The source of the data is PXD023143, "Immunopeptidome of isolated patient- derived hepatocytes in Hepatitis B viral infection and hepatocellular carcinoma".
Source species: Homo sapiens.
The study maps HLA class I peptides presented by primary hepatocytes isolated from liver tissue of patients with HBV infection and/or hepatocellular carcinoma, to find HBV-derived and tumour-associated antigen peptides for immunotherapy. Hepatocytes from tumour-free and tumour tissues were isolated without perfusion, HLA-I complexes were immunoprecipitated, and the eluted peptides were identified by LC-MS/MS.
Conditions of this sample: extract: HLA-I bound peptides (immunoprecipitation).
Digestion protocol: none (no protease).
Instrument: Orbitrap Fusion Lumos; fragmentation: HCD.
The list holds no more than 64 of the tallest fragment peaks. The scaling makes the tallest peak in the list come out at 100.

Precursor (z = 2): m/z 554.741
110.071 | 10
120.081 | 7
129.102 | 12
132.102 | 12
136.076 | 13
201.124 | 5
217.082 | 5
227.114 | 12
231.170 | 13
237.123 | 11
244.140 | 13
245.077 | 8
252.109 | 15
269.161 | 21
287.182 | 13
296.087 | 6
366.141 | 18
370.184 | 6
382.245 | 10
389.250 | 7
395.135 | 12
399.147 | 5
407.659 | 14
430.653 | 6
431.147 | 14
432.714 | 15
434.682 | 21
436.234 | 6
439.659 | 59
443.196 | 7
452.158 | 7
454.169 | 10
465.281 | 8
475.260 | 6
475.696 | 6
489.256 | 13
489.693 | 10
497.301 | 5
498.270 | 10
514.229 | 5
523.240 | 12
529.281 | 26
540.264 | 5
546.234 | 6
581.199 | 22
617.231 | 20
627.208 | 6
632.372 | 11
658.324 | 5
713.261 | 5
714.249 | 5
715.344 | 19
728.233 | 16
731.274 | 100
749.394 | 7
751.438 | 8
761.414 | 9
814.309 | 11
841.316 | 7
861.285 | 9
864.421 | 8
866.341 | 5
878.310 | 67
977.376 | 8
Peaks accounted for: 132.102 -> y1, 231.170 -> y2, 252.109 -> b2, 454.169 -> b4, 617.231 -> b5, 731.274 -> b6, 366.141 -> b6^2+, 878.310 -> b7, 439.659 -> b7^2+, 977.376 -> b8, 713.261 -> b6-H2O, 714.249 -> b6-NH3, 814.309 -> b7-CH4SO, 861.285 -> b7-NH3, 430.653 -> b7-H2O^2+, 431.147 -> b7-NH3^2+, 110.071 -> imm. H, 136.076 -> imm. Y
Top candidate: NHSDYNM[Oxidation]VL
Conf.: 99%
Molecular formula: C46H69N13O17S | Calculated mass: 1107.4655 Da | Explained intensity: 46% | Backbone bonds with an ion: 6 of 8 | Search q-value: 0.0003 | Protein: Attractin (ATRN, O75882) | Position in protein: 362-370 | Organism: Homo sapiens